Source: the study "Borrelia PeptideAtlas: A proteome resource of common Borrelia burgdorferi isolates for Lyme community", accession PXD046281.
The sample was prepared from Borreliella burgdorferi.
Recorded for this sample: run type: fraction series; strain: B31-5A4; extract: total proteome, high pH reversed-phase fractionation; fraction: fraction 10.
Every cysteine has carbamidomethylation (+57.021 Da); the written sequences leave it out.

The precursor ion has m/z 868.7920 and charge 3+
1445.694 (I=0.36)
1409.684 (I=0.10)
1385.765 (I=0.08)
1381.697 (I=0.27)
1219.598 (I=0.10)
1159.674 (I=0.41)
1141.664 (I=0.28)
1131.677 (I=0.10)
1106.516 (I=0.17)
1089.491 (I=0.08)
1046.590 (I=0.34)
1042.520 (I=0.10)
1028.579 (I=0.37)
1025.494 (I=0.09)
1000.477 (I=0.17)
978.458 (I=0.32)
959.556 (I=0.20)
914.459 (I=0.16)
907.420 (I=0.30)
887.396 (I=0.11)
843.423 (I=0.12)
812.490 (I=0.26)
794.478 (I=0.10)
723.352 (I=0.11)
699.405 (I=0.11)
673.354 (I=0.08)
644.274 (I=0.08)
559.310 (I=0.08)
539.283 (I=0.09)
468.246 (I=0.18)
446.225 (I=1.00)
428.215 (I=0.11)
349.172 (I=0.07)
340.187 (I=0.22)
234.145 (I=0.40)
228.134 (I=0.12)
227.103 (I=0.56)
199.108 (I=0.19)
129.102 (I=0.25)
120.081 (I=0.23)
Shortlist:
- KILEAGSLFSIPEIQASM(+15.99)NLPDSK, 0.99
Modifications: oxidation on M18
Formula: C115H190N28O38S
Calculated monoisotopic mass: 2603.3517 Da
Bonds covered: 14 of 23
Neutral mass: 2603.354 Da
Fragment assignments:
- 446.23: y4+
- 227.10: int(PE)
- 1159.67: b11+
- 234.15: y2+
- 1028.58: b10-H2O+
- 1445.69: y13+
- 1046.59: b10+
- 978.46: y9+
- 907.42: y8+
- 1141.66: b11-H2O+
- 1381.70: y13-CH4SO+
- 812.49: b8+
- 129.10: y1-H2O+
- 120.08: imm F
- 340.19: int(IPE)
- 959.56: b9+
- 199.11: int(PE-CO)
- 468.25: int(PEIQ)
- 1106.52: y10+
- 914.46: y9-CH4SO+
- 843.42: y8-CH4SO+
- 228.13: int(NL)
- 699.41: b7+
- 428.22: y4-H2O+
- 723.35: y13++
- 1042.52: y10-CH4SO+
- 794.48: b8-H2O+
- 1131.68: a11+
- 1219.60: y11+
- 539.28: int(PEIQA)
- 673.35: y6+
- 1089.49: y10-NH3+
- 559.31: y5+
- 1385.77: b13+
- 349.17: y3+